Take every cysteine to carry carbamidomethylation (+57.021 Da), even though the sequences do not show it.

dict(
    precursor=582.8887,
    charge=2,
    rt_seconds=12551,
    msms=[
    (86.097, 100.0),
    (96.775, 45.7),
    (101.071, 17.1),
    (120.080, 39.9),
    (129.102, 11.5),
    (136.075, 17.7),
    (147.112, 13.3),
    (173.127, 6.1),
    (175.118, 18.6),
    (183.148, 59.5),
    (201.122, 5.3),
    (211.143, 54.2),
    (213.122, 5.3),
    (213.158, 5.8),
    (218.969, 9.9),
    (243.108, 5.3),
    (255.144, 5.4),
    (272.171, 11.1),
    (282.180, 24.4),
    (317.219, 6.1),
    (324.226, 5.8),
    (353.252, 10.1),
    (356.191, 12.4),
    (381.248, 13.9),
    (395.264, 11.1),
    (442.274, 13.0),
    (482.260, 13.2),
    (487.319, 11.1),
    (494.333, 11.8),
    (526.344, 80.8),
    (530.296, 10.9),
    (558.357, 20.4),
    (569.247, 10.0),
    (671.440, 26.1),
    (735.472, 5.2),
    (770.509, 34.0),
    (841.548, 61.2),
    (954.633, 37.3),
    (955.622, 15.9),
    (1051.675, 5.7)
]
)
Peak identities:
147.11  y1
317.22  y3
487.32  y5
558.36  y6
671.44  y7
770.51  y8
841.55  y9
954.63  y10
1051.68  y11
526.34  y11++
211.14  b2
324.23  b3
395.26  b4
494.33  b5
735.47  b8
129.10  y1-H2O
183.15  a2
213.16  int(VL)
282.18  int(PLA)
381.25  int(PLAV)
86.10  immonium L/I
First choice: IPLAVLAGIAVK
Probability correct: 0.99
Alternative assignments: none in contention
Elemental formula: C56H101N13O13
Matched intensity: 69%
Cleavages seen: 10 of 11
Measured neutral mass: 1163.763 Da

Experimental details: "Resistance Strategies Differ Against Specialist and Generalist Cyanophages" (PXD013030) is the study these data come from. Sample details: organism: Synechococcus; treatment: cyanophage infection. Protein cleavage by trypsin. Spectra from Q Exactive, fragmentation method HCD.